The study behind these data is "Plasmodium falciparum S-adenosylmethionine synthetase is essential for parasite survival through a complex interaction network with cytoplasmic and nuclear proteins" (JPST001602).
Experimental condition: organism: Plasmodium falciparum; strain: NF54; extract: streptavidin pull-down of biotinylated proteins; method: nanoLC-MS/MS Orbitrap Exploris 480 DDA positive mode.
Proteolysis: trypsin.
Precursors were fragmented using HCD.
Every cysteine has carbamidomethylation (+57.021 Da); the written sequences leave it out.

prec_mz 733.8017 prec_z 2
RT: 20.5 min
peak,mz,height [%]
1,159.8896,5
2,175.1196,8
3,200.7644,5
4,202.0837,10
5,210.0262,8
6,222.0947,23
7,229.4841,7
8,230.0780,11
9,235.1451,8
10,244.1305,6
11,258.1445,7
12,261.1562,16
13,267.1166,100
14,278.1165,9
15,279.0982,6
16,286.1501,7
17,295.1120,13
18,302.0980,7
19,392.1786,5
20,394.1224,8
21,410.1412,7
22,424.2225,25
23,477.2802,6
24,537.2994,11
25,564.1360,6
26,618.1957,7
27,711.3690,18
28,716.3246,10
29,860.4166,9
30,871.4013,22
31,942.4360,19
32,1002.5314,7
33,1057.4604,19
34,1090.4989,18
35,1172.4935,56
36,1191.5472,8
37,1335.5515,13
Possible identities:
  MYDDACSSIYNK [secure, 99%]
Cleavages seen: 9 of 11
Precursor neutral mass: 1465.589 Da
Explained peaks: {"y2-NH3": 244.13, "y2": 261.16, "a2": 267.12, "internal YN": 278.12, "internal YD": 279.10, "b2": 295.11, "internal DDA": 302.10, "internal YDD": 394.12, "b3": 410.14, "y3": 424.22, "y4": 537.30, "y6": 711.37, "y7": 871.40, "y8": 942.44, "y9": 1057.46, "y10": 1172.49, "y11": 1335.55}